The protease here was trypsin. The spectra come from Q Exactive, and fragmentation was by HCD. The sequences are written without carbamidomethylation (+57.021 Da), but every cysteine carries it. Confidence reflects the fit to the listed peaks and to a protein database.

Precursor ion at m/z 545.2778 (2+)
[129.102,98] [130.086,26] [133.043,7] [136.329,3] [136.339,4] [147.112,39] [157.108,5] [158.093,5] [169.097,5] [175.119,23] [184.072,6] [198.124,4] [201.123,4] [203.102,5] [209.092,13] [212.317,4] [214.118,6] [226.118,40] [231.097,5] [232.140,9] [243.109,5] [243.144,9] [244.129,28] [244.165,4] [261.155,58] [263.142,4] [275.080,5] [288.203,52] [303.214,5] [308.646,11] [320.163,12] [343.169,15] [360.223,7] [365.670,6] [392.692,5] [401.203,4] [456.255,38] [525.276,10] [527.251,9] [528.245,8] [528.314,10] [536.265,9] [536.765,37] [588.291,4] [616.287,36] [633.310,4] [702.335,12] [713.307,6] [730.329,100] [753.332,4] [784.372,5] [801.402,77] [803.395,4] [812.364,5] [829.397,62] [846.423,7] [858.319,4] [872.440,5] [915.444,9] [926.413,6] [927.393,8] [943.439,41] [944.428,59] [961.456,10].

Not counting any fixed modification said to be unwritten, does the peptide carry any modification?
No reportable modification.

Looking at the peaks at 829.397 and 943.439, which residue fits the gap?
The spacing comes out at 114.042. That corresponds to asparagine (N), residue mass 114.043.

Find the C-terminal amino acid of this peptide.
Lysine, written K.

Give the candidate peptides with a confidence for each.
{"RGEICNVNK": "very strong, 99%"}

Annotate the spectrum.
129.102 -> y1-18 | 130.086 -> y1-17 | 133.043 -> imm C(cam) | 147.112 -> y1 | 214.118 -> int. NV | 243.144 -> y2-18 | 244.129 -> y2-17 | 261.155 -> y2 | 275.080 -> int. CN | 308.646 -> b5^2 | 343.169 -> b3 | 360.223 -> y3 | 365.670 -> b6^2 | 456.255 -> b4 | 536.265 -> parent-18^2 | 536.765 -> parent-17^2 | 588.291 -> a5 | 616.287 -> b5 | 702.335 -> a6 | 713.307 -> b6-17 | 730.329 -> b6 | 801.402 -> a7 | 812.364 -> b7-17 | 829.397 -> b7 | 915.444 -> a8 | 926.413 -> b8-17 | 943.439 -> b8

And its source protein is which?
Peptidyl-prolyl cis-trans isomerase CYP26-2, chloroplastic (CYP26-2, F4HTT6), residues 183 to 191 (other genes whose proteins hold it: 3).

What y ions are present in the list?
y1, y2 and y3.

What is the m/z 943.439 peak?
The peak at m/z 943.439 is the ion b8, which here means the first 8 residues (RGEICNVN), charge 1+.

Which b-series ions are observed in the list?
b3, b4, b5, b6, b7 and b8.